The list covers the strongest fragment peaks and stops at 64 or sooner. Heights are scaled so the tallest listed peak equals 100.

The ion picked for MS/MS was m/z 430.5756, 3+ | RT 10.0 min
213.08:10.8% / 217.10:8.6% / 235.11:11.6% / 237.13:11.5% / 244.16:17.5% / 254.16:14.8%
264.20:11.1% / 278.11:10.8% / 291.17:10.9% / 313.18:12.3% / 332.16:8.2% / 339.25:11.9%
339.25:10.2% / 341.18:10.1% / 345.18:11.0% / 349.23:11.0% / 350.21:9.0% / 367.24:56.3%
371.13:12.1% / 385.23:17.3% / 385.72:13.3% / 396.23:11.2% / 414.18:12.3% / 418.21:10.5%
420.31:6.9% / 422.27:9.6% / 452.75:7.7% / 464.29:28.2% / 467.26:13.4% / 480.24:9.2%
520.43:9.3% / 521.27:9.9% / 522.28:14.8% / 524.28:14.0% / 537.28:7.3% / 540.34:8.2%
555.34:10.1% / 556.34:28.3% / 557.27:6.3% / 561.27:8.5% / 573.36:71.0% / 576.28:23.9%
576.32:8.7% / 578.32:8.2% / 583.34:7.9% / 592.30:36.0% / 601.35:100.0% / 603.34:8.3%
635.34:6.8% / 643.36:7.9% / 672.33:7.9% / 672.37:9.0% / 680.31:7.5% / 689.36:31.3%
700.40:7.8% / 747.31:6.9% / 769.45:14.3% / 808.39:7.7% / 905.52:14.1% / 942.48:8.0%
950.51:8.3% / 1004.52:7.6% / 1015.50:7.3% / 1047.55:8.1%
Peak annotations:
m/z 601.35: b5
m/z 573.36: a5
m/z 367.24: b3
m/z 592.30: y5
m/z 689.36: y6
m/z 464.29: b4
m/z 385.23: b7²⁺
m/z 254.16: b2
m/z 769.45: b7
m/z 339.25: a3
m/z 237.13: b2-NH3
m/z 345.18: y6²⁺
m/z 341.18: y3-NH3
m/z 521.27: y4
m/z 350.21: b3-NH3
m/z 332.16: int PAY
m/z 583.34: b5-H2O
m/z 672.33: y6-NH3
Putative IDs:
- RPIPHPAYNPK | 99%
Chemical formula: C60H92N18O14
Calculated monoisotopic mass: 1288.7040 Da
Share of listed intensity explained: 49%
Bonds covered: 6 of 10
Residues whose order the peaks leave open: R1-P2, Y8-K11

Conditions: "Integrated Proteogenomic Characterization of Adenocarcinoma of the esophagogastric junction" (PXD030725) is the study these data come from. The analysed material came from Homo sapiens. Protein cleavage by trypsin. The peptides were measured on autoflex.